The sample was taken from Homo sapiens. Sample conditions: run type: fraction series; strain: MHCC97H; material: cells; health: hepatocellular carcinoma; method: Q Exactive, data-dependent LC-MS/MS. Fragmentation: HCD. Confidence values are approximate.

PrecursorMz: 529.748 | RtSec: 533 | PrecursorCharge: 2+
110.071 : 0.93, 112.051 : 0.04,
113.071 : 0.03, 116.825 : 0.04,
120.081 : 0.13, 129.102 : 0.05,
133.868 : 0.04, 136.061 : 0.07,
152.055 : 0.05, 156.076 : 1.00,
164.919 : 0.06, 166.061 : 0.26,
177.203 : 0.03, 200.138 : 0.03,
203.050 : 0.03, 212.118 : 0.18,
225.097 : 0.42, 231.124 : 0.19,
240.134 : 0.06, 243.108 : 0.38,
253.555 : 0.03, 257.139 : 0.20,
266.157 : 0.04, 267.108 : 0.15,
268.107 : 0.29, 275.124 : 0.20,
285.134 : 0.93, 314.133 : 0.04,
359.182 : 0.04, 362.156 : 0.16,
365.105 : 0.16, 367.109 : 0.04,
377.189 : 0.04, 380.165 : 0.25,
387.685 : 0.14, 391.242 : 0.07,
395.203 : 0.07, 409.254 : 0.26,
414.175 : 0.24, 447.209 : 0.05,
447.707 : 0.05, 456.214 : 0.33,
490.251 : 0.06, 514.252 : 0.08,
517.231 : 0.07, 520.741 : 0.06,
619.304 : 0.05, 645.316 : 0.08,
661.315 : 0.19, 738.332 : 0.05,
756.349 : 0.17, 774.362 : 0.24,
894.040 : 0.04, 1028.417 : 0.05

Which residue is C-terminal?
It is histidine (H).

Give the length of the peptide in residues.
8 residues long.

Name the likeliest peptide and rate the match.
{"FHEKHHSH": "99%"}

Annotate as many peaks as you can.
156.076 y1, 243.108 y2, 380.165 y3, 517.231 y4, 645.316 y5, 774.362 y6, 387.685 y6^2, 456.214 y7^2, 285.134 b2, 414.175 b3, 225.097 y2-18, 362.156 y3-18, 756.349 y6-18, 447.209 y7-18^2, 661.315 b5-18, 257.139 a2, 520.741 prec-18^2, 267.108 HE internal, 275.124 HH internal, 377.189 HEK-18 internal, 395.203 HEK internal, 490.251 KHHS internal, 110.071 H immonium, 120.081 F immonium

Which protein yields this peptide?
Histatin-3 (HTN3, P15516), residues 33 to 40; number of other genes with the same peptide: 1.

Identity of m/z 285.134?
It is b2 at m/z 285.134: the first 2 residues (FH), charge 1+.

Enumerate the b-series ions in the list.
b2 and b3.

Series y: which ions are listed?
y1, y2, y3, y4, y5, y6 and y7.